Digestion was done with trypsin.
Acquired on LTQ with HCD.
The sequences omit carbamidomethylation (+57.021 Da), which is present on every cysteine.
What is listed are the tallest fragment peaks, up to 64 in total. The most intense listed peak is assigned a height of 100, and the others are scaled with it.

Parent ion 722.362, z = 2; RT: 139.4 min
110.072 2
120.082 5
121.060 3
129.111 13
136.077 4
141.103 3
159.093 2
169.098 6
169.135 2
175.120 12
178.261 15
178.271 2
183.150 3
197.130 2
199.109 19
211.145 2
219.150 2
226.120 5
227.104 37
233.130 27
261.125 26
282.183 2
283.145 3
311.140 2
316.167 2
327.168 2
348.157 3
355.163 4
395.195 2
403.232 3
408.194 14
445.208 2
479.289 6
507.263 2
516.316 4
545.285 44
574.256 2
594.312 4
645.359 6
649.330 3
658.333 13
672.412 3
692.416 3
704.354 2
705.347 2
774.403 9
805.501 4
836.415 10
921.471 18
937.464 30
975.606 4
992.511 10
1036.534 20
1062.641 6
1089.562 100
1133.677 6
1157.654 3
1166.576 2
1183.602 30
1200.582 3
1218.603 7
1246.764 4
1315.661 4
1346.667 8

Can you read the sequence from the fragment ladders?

In neutral form, the 2+ precursor at m/z 722.362 has a mass of 1442.709 Da.

For the y series, read from the C-terminus and start from water plus a proton (19.018):
y1 175.120: +156.102 = R
y3 403.232: +228.112 = a gap that may be D + L/I, or E + V, or M + P (this step gives no order)
y4 516.316: +113.084 = L/I
y5 645.359: +129.043 = E
y6 774.403: +129.044 = E
y7 921.471: +147.068 = F
y8 992.511: +71.040 = A
y9 1089.562: +97.051 = P
y10 1218.603: +129.041 = E
y11 1315.661: +97.058 = P
MH+ - last y ion: 128.06 = a gap that may be Q, or A + G (this step gives no order)

Take a proton (1.007) as the start and read the b series from the N-terminus:
b? 226.120: +225.113 = a gap that may be P + Q (this step gives no order)
b? 355.163: +129.043 = E

These singly charged ions give only part of the sequence: [128.06]PEPAFEEL[228.112]R. L = Leu or Ile.

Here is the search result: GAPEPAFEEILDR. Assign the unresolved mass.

128.06 Da is GA, whose residues add up to 128.059.
228.112 Da is LD, whose residues add up to 228.111.
Peptide mass: 1442.704 Da (calculated).

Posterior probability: 99%
Peak labels: immonium F (120.082), AP-CO internal (141.103), AP internal (169.098), y1 (175.120), PE-CO internal (199.109), b3 (226.120), PE internal (227.104), PAF internal (316.167), a4 (327.168), AFE internal (348.157), b4 (355.163), APEP internal (395.195), y3 (403.232), EPAF internal (445.208), y4 (516.316), y9 2+ (545.285), PAFEE internal (574.256), y5 (645.359), y11-H2O 2+ (649.330), y11 2+ (658.333), y6 (774.403), y7 (921.471), y8 (992.511), y9 (1089.562), y10 (1218.603), y11 (1315.661)